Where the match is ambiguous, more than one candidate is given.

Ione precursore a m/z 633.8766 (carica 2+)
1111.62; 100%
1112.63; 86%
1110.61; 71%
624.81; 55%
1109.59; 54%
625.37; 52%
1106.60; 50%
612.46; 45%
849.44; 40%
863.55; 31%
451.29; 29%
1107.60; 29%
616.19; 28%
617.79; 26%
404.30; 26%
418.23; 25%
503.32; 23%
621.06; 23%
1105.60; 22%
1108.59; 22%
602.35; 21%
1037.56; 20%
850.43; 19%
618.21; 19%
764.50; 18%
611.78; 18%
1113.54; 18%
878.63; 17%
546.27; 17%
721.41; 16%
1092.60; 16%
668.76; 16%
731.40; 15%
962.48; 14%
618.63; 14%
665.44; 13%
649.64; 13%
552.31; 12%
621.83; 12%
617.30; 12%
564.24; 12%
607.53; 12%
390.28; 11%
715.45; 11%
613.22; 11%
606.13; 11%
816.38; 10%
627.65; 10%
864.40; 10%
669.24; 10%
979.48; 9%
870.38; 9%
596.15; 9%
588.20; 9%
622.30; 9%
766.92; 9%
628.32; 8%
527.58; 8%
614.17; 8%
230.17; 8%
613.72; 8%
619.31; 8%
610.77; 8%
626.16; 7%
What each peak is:
624.81  p-H2O 2+
849.44  y7
418.23  b1
850.43  y7 isotope
878.63  b5
546.27  b2
721.41  y6
1092.60  b7
731.40  b4
962.48  b6-NH3
390.28  a1
979.48  b6
Candidate peptides:
1. [TMTpro]-LQANFTIR - 99%
Modified residues: a TMTpro tag on the N-terminus
Precursor error: -2.4 ppm
Explained intensity: 18%
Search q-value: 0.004
Observed mass: 1265.739 Da
Residues the ladder does not order: A3-N4

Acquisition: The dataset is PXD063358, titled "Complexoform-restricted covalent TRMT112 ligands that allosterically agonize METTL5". Sample organism: Homo sapiens. Sample conditions: strain: Ramos; material: cells; extract: streptavidin enrichment of probe-labelled proteins (protein-directed ABPP); method: TMT multiplex, MS3, Orbitrap; multiplexed conditions: DMSO or competitors FWG-1A, FWG-1B, FWG-2A, FWG-2B (50 µM, 3 h) followed by alkyne probes FWG-3A, FWG-3B, FWG-4A, FWG-4B (10 µM, 1 h); fraction: 09. Enzyme used for proteolysis: trypsin. Fragmentation = CID. Fragment tolerance: 0.5 m/z.